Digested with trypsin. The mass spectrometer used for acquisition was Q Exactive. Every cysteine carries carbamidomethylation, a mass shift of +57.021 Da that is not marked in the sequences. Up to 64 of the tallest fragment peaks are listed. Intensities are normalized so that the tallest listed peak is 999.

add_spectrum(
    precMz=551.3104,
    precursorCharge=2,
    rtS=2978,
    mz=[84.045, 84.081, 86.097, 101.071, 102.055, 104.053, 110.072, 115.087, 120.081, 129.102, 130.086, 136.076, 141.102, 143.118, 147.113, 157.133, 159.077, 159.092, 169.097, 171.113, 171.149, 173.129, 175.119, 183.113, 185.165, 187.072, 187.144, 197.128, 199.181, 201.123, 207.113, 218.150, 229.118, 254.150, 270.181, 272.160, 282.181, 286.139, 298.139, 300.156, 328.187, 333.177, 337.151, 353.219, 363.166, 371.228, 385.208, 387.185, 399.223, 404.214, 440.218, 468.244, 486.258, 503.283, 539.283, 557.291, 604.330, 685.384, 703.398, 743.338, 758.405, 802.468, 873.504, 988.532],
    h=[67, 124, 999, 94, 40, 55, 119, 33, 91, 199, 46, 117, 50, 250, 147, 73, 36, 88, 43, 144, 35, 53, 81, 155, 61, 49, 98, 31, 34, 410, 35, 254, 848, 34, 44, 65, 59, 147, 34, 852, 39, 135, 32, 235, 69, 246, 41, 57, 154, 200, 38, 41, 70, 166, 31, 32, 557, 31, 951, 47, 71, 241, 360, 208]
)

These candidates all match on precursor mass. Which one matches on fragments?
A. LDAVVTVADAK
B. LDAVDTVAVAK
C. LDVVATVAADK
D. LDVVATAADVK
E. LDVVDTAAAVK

Option A: LDAVVTVADAK. b and y ions matched: 13 for A, 9 for B, 9 for C, 7 for D and 5 for E.

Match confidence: firm, 99%
Assigned peaks: 84.081 -> imm. K-17, 86.097 -> imm. L/I, 129.102 -> y1-18, 130.086 -> y1-17, 143.118 -> int(AV-28), 147.113 -> y1, 159.077 -> int(DA-28), 171.113 -> int(AV), 187.072 -> int(DA), 201.123 -> a2, 218.150 -> y2, 229.118 -> b2, 270.181 -> int(AVV), 272.160 -> a3, 286.139 -> int(DAV), 300.156 -> b3, 333.177 -> y3, 371.228 -> a4, 385.208 -> int(DAVV), 387.185 -> y4-17, 399.223 -> b4, 404.214 -> y4, 486.258 -> y5-17, 503.283 -> y5, 604.330 -> y6, 685.384 -> y7-18, 703.398 -> y7, 802.468 -> y8, 873.504 -> y9, 988.532 -> y10